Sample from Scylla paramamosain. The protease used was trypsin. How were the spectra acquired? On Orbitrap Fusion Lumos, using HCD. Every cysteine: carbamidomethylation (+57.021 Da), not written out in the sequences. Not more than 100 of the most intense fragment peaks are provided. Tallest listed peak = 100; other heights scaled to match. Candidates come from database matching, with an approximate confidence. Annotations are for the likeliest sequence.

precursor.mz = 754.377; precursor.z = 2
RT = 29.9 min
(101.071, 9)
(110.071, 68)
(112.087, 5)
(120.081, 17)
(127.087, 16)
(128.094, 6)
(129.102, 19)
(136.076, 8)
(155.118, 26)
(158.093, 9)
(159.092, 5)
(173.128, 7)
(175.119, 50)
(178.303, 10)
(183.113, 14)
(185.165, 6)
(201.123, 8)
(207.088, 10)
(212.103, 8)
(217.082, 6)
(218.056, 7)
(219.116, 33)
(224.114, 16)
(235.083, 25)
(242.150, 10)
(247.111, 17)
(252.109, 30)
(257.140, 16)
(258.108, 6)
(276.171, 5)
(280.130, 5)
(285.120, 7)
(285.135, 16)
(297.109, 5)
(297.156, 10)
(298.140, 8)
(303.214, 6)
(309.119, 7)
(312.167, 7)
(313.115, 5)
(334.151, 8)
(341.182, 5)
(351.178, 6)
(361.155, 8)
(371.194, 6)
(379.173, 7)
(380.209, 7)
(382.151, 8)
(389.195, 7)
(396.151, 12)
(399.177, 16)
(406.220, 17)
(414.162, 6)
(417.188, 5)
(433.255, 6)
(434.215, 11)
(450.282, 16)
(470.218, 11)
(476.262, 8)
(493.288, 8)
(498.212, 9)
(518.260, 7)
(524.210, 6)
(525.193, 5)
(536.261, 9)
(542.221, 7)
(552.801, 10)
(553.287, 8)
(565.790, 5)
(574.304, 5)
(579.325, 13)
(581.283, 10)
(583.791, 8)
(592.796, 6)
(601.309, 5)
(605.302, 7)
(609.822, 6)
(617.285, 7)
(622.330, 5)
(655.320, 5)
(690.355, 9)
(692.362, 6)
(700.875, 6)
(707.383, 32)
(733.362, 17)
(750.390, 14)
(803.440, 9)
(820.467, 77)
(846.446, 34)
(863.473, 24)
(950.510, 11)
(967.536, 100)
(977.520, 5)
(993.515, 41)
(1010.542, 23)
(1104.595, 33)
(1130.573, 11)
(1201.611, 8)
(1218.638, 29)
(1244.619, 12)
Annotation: no ion series assigned
Possible sequences: no reliable match
Neutral mass: 1506.739 Da